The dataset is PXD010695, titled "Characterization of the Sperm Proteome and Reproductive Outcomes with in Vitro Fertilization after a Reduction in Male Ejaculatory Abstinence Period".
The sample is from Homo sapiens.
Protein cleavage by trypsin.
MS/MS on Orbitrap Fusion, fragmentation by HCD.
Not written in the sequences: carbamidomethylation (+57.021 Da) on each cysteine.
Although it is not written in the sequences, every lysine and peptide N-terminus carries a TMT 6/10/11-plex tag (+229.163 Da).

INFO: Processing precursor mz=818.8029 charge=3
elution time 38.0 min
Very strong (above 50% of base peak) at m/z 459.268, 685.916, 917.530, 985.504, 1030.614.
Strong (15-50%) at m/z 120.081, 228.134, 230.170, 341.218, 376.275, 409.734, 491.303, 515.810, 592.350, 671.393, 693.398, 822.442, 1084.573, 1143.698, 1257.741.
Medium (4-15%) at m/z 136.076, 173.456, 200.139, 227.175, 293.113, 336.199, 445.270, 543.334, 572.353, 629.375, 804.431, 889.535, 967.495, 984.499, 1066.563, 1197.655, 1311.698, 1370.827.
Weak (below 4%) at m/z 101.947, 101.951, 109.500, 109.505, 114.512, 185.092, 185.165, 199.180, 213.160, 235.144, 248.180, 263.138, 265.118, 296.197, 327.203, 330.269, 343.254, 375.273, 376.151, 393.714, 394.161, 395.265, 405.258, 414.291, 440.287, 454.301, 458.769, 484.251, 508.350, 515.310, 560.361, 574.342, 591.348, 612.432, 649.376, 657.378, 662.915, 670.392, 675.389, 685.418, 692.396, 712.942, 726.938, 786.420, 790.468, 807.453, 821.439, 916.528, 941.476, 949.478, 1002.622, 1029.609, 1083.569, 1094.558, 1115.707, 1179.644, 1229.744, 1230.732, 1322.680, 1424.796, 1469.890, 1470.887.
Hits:
- LAEQFVLLNLVYETTDK (99%)
Mods: only the fixed ones
Elemental formula: C108[13C]8H186N22[15N]2O33
Matched intensity: 72%
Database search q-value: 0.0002
Protein: Anterior gradient protein 2 homolog (AGR2, O95994)
Protein positions: 100-116
Organism: Homo sapiens
Neutral mass: 2453.387 Da
Residues whose order the peaks leave open: F5-V6
Explained peaks:
- y1, 376.275
- y2, 491.303
- y3, 592.350
- y4, 693.398
- y5, 822.442
- y6, 985.504
- y7, 1084.573
- y8, 1197.655
- y9, 1311.698
- y10, 1424.796
- b1, 343.254
- b2, 414.291
- b3, 543.334
- b4, 671.393
- b6, 917.530
- b7, 1030.614
- b8, 1143.698
- b9, 1257.741
- b10, 1370.827
- b11, 1469.890
- y3-H2O, 574.342
- y4-H2O, 675.389
- y5-H2O, 804.431
- y6-H2O, 967.495
- y6-H2O²⁺, 484.251
- y7-H2O, 1066.563
- y8-H2O, 1179.644
- a6, 889.535
- a7, 1002.622
- a8, 1115.707
- a9, 1229.744
- internal VL-CO, 185.165
- internal LL-CO, 199.180
- internal LN-CO, 200.139
- internal VL, 213.160
- internal LL, 227.175
- internal LN, 228.134
- internal VY-CO, 235.144
- internal VY, 263.138
- internal YE-CO, 265.118
- internal YE, 293.113
- internal NLV, 327.203
- internal LLN, 341.218
- internal YET-H2O, 376.151
- internal YET, 394.161
- internal VLLN, 440.287
- internal LLNL, 454.301
- F immonium, 120.081
- Y immonium, 136.076
- intact tag, 230.170
- b11 M+1, 1470.887